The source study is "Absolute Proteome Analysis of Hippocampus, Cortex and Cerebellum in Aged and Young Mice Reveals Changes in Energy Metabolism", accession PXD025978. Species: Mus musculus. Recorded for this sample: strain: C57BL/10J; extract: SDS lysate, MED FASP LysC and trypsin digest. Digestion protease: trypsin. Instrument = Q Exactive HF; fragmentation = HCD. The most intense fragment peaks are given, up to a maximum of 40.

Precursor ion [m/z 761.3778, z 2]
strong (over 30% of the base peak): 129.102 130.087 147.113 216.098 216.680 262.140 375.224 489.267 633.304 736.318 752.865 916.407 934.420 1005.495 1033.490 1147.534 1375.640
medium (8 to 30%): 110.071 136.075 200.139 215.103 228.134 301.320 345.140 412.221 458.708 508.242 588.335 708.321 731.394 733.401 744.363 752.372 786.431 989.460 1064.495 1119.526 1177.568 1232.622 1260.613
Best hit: RNQSFCPTVNLDK (prob. 99%)
Error: +0.3 ppm; Intensity explained: 81%; Bonds covered: 7 of 12; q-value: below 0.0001; Protein match: Large ribosomal subunit protein uL15 (Rpl27a, P14115); Position in protein: 65-77; Neutral mass: 1520.741 Da; Order not fixed by the main ion series: R1-F5, P7-T8
Annotation: 129.102 -> y1-H2O; 130.087 -> y1-NH3; 147.113 -> y1; 200.139 -> int NL-CO; 216.098 -> int QS; 228.134 -> int NL; 262.140 -> y2; 375.224 -> y3; 412.221 -> int PTVN; 458.708 -> b8-H2O(2+); 489.267 -> y4; 508.242 -> b9-H2O(2+); 588.335 -> y5; 633.304 -> b5; 708.321 -> a6; 736.318 -> b6; 752.372 -> parent-H2O(2+); 752.865 -> parent-NH3(2+); 786.431 -> y7; 916.407 -> b8-H2O; 934.420 -> b8; 1005.495 -> a9; 1033.490 -> b9; 1147.534 -> b10; 1232.622 -> a11; 1260.613 -> b11; 1375.640 -> b12